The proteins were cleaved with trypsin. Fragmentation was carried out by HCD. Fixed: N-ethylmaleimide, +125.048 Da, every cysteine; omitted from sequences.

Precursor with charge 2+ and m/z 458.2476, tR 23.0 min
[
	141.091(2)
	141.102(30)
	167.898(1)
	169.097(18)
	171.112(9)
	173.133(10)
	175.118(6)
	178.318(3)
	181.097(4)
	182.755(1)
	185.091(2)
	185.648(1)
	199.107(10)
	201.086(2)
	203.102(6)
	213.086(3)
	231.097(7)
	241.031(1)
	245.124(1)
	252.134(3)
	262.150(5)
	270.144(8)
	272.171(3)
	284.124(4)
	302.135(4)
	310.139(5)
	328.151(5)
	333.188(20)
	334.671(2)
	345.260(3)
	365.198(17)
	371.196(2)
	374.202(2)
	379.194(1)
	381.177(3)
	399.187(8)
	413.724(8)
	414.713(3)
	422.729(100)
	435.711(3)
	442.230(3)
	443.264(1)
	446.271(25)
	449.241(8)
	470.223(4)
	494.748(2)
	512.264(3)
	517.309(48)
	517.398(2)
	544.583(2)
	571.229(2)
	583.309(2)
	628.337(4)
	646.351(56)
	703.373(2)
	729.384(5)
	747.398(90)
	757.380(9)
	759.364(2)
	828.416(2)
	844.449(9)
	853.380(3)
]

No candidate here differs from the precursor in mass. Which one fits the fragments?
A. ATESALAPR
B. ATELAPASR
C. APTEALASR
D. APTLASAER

C: APTEALASR. Matched b and y fragment ions: 5 for A, 7 for B, 15 for C and 8 for D.

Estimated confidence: confident, 99%
Ions assigned: 141.102 -> a2, 169.097 -> b2, 171.112 -> PT-CO internal, 175.118 -> y1, 181.097 -> PT-H2O internal, 199.107 -> PT internal, 201.086 -> EA internal, 203.102 -> TE-CO internal, 213.086 -> TE-H2O internal, 231.097 -> TE internal, 245.124 -> y2-NH3, 252.134 -> b3-H2O, 262.150 -> y2, 270.144 -> b3, 284.124 -> TEA-H2O internal, 302.135 -> TEA internal, 310.139 -> PTE-H2O internal, 328.151 -> PTE internal, 333.188 -> y3, 365.198 -> y7-H2O++, 374.202 -> y7++, 381.177 -> b4-H2O, 399.187 -> b4, 413.724 -> y8-H2O++, 422.729 -> y8++, 442.230 -> a5, 446.271 -> y4, 449.241 -> prec-H2O++, 470.223 -> b5, 517.309 -> y5, 583.309 -> b6, 628.337 -> y6-H2O, 646.351 -> y6, 729.384 -> y7-H2O, 747.398 -> y7, 844.449 -> y8